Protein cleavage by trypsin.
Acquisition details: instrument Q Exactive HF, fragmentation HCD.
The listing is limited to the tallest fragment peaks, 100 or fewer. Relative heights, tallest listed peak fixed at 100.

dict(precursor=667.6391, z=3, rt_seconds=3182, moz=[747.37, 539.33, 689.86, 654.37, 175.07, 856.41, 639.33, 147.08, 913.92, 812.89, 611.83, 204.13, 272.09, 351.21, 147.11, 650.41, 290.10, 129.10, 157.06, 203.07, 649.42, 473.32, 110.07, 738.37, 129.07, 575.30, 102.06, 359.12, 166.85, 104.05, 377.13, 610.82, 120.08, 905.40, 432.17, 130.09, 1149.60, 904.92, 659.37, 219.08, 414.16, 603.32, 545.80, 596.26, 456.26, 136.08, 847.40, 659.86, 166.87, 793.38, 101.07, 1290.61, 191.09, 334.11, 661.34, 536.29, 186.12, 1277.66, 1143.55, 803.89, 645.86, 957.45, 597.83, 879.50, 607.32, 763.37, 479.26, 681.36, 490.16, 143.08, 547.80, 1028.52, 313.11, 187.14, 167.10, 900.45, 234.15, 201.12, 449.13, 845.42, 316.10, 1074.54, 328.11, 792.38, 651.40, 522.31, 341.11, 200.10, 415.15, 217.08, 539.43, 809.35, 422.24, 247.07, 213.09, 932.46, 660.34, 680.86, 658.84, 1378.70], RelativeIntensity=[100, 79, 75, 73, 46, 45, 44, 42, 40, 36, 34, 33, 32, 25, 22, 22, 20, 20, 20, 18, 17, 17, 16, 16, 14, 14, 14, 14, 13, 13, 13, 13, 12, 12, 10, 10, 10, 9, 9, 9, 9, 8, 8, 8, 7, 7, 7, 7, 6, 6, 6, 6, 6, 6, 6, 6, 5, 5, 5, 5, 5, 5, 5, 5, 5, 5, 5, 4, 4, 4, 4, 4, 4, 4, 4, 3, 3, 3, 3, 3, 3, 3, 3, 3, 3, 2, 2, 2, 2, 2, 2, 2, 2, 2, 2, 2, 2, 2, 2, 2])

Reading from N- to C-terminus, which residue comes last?
Lysine [K].

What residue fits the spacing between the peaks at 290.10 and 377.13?
The gap equals 87.03 and corresponds to serine (S), which has a residue mass of 87.03.

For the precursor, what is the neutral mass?
The calculation (m/z − 1.00728) × 3 returns 1999.895 Da.

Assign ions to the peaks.
147.11: y1 +K, 204.13: y2 +G, 351.21: y3 +F, 422.24: y4 +A, 479.26: y5 +G, 536.29: y6 +G, 607.32: y7 +A, 1149.60: y12, 575.30: y12²⁺, 610.82: y13²⁺ +A, 1277.66: y14 +G, 639.33: y14²⁺, 1378.70: y15 +T, 689.86: y15²⁺, 747.37: y16²⁺ +D, 812.89: y17²⁺ +M, 856.41: y18²⁺ +S, 913.92: y19²⁺ +D, 175.07: b2 +SS, 290.10: b3 +D, 377.13: b4 +S, 129.10: y1-H2O, 130.09: y1-NH3, 186.12: y2-H2O, 680.86: y15-H2O²⁺, 738.37: y16-H2O²⁺, 803.89: y17-H2O²⁺, 847.40: y18-H2O²⁺, 904.92: y19-H2O²⁺, 905.40: y19-NH3²⁺, 157.06: b2-H2O, 272.09: b3-H2O, 359.12: b4-H2O, 490.16: b5-H2O, 147.08: a2, 101.07: int(GA-CO), 129.07: int(GA), 191.09: int(SM-CO), 201.12: int(SI), 203.07: int(SD), 217.08: int(DT), 219.08: int(SM), 247.07: int(MD), 316.10: int(DSM-H2O), 334.11: int(DSM), 449.13: int(DSMD), 102.06: imm(E), 104.05: imm(M), 120.08: imm(F)

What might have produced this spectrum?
{"SSDSMDTGAGSIREAGGAFGK": "99%"}

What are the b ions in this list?
b2, b3 and b4.

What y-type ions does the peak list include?
y1, y2, y3, y4, y5, y6, y7, y12, y13, y14, y15, y16, y17, y18 and y19.

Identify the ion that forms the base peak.
The peak at m/z 747.37 is y16²⁺: the last 16 residues (DTGAGSIREAGGAFGK), charge 2+.